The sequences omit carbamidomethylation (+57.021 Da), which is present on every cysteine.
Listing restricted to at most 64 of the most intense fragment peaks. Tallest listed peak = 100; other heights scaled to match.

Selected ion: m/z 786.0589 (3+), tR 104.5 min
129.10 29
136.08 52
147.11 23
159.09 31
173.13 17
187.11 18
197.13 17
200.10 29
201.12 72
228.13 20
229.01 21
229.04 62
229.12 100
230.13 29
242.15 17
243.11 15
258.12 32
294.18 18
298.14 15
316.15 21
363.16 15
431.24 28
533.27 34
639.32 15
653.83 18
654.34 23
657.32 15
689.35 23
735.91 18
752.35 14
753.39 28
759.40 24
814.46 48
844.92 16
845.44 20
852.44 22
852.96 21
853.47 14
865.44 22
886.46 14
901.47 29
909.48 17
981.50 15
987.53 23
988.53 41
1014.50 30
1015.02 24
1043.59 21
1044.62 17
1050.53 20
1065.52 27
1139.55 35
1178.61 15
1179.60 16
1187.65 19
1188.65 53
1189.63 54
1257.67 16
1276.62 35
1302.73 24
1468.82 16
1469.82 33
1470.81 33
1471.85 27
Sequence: WAAPELLGELHGTFMVVDQSR, probability 0.90
PTMs: none; Chemical formula: C106H162N28O31S; Theoretical neutral mass: 2355.1682 Da; Mass error: -5.6 ppm; Matched intensity: 16%; Neutral mass: 2355.155 Da
Peak assignments: 159.09 [immonium W] | 230.13 [a2] | 258.12 [b2] | 844.92 [y15++] | 901.47 [y16++] | 981.50 [y8] | 1014.50 [y18++] | 1065.52 [y9-NH3] | 1139.55 [y10] | 1276.62 [y11]
Probable co-eluting peptide: KVHEEEIAELQAQIQYAQISVEMDVTKPDLSAALK, 5+, precursor 785.81. Ions: 147.11 [y1] | 752.35 [b6] | 814.46 [y8] | 865.44 [b7] | 1178.61 [b10]

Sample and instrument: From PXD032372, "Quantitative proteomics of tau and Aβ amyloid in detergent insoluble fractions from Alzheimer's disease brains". Organism of origin: Homo sapiens. Experimental condition: material: frontal cortex; clinical group: Alzheimer's disease. Digested with trypsin. The instrument in this experiment was Orbitrap Eclipse; ions were fragmented by HCD.